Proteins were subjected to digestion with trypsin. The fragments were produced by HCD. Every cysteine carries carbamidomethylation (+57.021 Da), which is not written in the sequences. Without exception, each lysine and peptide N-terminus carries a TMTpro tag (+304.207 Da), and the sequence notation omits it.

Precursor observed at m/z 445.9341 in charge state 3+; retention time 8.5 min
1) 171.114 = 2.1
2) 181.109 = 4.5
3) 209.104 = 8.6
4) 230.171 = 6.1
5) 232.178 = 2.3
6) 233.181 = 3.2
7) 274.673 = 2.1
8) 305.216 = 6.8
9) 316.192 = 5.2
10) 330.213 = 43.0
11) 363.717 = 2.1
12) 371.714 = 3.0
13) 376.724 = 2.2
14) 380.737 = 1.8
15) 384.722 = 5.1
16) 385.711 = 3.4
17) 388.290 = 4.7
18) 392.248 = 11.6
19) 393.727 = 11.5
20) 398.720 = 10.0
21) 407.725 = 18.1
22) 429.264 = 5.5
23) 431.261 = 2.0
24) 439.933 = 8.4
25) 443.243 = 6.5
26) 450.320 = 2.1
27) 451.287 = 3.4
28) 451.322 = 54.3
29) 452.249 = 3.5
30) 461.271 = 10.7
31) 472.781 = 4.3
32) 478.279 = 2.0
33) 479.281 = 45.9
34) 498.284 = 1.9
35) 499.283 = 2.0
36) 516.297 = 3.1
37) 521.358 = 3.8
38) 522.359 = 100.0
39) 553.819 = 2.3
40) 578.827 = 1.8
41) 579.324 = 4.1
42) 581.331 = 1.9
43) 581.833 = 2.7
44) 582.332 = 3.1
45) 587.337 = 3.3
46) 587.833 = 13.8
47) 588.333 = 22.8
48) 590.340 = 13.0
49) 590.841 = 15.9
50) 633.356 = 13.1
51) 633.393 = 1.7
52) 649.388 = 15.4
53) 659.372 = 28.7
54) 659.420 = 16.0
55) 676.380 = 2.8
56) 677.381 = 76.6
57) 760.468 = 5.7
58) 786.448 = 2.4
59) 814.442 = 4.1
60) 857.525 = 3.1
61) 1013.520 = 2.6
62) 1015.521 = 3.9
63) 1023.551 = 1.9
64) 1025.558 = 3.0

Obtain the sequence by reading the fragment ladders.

Precursor record: m/z 445.9341 | charge 3+ | neutral mass 1334.780 Da.

y ladder, read from the C-terminal end, beginning with water plus a proton (19.018):
y1 451.322: +432.304 = K(+304.21)
y2 522.359: +71.037 = A
y3 659.420: +137.061 = H
y4 760.468: +101.048 = T
y5 857.525: +97.057 = P
MH+ - last y ion: 478.26 = possibly S + S, after taking off the terminal +304.21

b ladder (N-terminus first), start = proton (1.007):
b1 392.248: +391.241 = S with the terminal +304.21
b2 479.281: +87.033 = S
b4 677.381: +198.100 = a gap that may be P + T (this step gives no order)
b5 814.442: +137.061 = H
What remains between the final b ion and the whole peptide (MH+, less water)? 503.34 = a gap that may be A + K(+304.21) (this step gives no order)

The peptide in the match is SSPTHAK, at 1334.780 Da by calculation.

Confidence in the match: very strong
Peak annotations:
y(1) +K 451.322
y(2) +A 522.359
y(3) +H 659.420
y(3)^2 330.213
y(4) +T 760.468
y(4)^2 380.737
y(5) +P 857.525
y(5)^2 429.264
y(6)^2 +S 472.781
b(1) +S 392.248
b(2) +S 479.281
b(4) +PT 677.381
b(5) +H 814.442
b(5)^2 407.725
b(6)^2 +A 443.243
b(2)-H2O 461.271
b(4)-H2O 659.372
b(5)-H2O^2 398.720
a(2) 451.287
a(4) 649.388
a(5) 786.448
prec-H2O^3 439.933
int(HA-CO) 181.109
int(HA) 209.104
tag ion 305.216